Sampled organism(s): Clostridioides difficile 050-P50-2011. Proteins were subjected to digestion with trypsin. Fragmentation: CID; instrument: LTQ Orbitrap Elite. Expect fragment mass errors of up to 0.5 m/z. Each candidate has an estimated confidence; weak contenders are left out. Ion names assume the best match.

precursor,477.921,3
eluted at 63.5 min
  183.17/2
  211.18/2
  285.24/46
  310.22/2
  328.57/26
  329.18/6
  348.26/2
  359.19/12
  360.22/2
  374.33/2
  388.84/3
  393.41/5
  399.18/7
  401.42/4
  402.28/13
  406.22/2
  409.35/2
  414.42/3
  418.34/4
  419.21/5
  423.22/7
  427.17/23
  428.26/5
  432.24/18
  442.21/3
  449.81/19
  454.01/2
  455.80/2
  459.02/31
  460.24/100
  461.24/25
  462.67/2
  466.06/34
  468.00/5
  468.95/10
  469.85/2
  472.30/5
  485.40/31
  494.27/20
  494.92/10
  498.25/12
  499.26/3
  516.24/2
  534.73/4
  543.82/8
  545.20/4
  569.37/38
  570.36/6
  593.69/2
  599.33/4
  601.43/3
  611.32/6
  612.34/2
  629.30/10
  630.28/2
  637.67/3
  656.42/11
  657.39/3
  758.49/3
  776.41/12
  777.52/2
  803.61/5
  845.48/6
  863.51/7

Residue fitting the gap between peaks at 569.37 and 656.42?
Gap: 87.05 | Match: serine (S) | Residue mass: 87.03

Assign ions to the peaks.
359.19 -> y3, 472.30 -> y4, 569.37 -> y5, 285.24 -> y5++, 656.42 -> y6, 328.57 -> y6++, 803.61 -> y7, 402.28 -> y7++, 459.02 -> y8++, 494.27 -> y9++, 543.82 -> y10++, 516.24 -> b5, 629.30 -> b6, 776.41 -> b7, 863.51 -> b8, 432.24 -> b8++, 449.81 -> y8-H2O++, 485.40 -> y9-H2O++, 427.17 -> b4-H2O, 498.25 -> b5-H2O, 611.32 -> b6-H2O, 845.48 -> b8-H2O, 360.22 -> y3 iso1, 428.26 -> b4-H2O iso1, 499.26 -> b5-H2O iso1, 570.36 -> y5 iso1, 612.34 -> b6-H2O iso1, 630.28 -> b6 iso1, 657.39 -> y6 iso1, 777.52 -> b7 iso1

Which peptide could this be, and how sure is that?
ESEVALFSPISPR, 99%

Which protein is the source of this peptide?
DUF4132 domain-containing protein (KRQ00_003468, A0A9P3WVS3), residues 1124 to 1136; number of other genes with the same peptide: 5.

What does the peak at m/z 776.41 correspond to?
At m/z 776.41: b7, corresponding to the first 7 residues (ESEVALF), charge 1+.